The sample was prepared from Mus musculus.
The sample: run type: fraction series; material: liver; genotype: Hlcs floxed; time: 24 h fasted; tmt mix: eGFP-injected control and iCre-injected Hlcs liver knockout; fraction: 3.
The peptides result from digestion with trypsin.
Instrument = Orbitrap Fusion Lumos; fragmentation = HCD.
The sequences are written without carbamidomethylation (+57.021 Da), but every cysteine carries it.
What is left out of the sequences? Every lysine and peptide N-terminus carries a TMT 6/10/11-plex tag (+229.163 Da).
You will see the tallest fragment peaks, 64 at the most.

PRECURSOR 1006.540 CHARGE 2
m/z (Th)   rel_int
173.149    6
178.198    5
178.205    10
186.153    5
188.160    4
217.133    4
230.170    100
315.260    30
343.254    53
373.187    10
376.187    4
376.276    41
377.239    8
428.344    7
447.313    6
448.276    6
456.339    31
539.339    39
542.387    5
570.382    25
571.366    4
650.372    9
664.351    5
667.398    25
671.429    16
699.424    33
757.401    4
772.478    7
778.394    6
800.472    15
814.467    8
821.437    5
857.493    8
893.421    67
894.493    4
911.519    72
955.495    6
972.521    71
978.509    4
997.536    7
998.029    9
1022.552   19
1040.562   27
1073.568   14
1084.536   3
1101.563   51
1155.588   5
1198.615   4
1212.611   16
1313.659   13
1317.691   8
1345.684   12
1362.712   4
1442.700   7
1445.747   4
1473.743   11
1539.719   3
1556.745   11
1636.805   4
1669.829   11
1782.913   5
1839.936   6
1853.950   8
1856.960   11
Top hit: LLNETGDEPFQYK [99%]
Modified residues: only the fixed ones
Chemical formula: C86[13C]8H144N18[15N]2O28
Intensity explained: 82%
Bond coverage: 12 of 12
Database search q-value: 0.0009
Termini: one end was not made by the enzyme
Residues whose order the peaks leave open: none
Interpreted peaks: 230.170 whole tag; 315.260 a1+; 343.254 b1+; 373.187 PFQ internal; 376.276 y1+; 428.344 a2+; 456.339 b2+; 539.339 y2+; 542.387 a3+; 570.382 b3+; 650.372 y3-NH3+; 667.398 y3+; 671.429 a4+; 699.424 b4+; 772.478 a5+; 800.472 b5+; 814.467 y4+; 857.493 b6+; 894.493 y5-NH3+; 911.519 y5+; 955.495 b7-NH3+; 972.521 b7+; 997.536 parent-H2O++; 998.029 parent-NH3++; 1022.552 y6-H2O+; 1040.562 y6+; 1073.568 a8+; 1084.536 b8-NH3+; 1101.563 b8+; 1155.588 y7+; 1198.615 b9+; 1212.611 y8+; 1313.659 y9+; 1317.691 a10+; 1345.684 b10+; 1442.700 y10+; 1445.747 a11+; 1473.743 b11+; 1539.719 y11-NH3+; 1556.745 y11+; 1636.805 b12+; 1669.829 y12+